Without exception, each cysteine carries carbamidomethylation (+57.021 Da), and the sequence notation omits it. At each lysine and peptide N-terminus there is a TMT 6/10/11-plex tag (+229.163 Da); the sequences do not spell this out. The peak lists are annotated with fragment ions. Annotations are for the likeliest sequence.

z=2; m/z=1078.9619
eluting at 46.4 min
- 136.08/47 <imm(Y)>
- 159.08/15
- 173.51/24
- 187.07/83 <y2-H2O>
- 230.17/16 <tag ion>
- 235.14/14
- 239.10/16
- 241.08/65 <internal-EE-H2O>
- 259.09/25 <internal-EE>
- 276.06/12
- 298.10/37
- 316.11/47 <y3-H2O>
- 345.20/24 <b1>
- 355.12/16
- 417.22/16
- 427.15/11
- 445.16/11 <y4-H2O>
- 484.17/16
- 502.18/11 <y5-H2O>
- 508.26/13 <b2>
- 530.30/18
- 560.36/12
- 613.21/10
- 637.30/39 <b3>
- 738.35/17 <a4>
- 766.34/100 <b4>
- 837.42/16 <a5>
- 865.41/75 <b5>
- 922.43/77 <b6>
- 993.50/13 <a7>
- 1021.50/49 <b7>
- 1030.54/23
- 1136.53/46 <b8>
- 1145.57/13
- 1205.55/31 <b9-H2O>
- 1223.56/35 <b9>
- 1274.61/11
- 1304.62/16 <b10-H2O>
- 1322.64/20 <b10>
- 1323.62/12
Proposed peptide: DYEEVGVDSVEGEGEEEG
ID confidence: 99%
Modifications: only the fixed ones
Error: -1.3 ppm
Bonds covered: 10 of 17
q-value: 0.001
Stretches of unproven order: E11-G18

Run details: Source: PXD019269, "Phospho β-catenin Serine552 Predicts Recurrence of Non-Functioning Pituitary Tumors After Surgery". Species sampled: Homo sapiens. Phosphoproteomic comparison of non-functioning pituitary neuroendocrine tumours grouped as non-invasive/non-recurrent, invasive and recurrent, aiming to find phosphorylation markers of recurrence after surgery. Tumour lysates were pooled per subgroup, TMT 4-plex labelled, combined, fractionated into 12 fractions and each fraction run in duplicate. Cleaved with trypsin. Data were collected with HCD fragmentation on LTQ Orbitrap.